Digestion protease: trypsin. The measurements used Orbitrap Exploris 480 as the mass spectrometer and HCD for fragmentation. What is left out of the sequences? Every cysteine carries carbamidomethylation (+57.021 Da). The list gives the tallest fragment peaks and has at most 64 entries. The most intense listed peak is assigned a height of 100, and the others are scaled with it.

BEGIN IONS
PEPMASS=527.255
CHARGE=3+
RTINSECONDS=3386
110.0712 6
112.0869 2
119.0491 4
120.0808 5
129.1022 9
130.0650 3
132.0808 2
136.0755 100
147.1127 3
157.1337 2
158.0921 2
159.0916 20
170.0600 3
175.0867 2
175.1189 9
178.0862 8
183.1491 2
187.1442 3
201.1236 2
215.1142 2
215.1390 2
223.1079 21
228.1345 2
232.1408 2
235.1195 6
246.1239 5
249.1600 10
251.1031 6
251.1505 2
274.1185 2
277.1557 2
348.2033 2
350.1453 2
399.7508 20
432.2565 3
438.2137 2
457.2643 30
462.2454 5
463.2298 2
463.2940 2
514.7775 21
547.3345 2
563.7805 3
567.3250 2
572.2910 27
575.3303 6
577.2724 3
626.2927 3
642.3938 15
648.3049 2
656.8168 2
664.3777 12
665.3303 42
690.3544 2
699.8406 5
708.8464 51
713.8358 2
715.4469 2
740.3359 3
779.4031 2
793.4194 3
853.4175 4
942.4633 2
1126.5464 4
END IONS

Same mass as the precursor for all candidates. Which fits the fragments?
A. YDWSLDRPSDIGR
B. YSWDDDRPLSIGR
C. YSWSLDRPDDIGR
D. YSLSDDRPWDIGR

Choose B, YSWDDDRPLSIGR. Counting the matched b and y ions gives 4 for A, 11 for B, 6 for C and 5 for D.

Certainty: 0.99
Interpreted peaks: y1 +R (175.1189); y2 +G (232.1408); y4 +SI (432.2565); y6 +PL (642.3938); y7(2+) +R (399.7508); y8(2+) +D (457.2643); y9(2+) +D (514.7775); y10(2+) +D (572.2910); y11(2+) +W (665.3303); y12(2+) +S (708.8464); b2 +YS (251.1031); y1-NH3 (158.0921); y2-NH3 (215.1142); y10-NH3 (1126.5464); y10-NH3(2+) (563.7805); y11-NH3(2+) (656.8168); y12-H2O(2+) (699.8406); a2 (223.1079); internal-LS (201.1236); internal-SW-CO (246.1239); internal-SW (274.1185); imm(R-NH3) (112.0869); imm(Y) (136.0755); imm(W) (159.0916)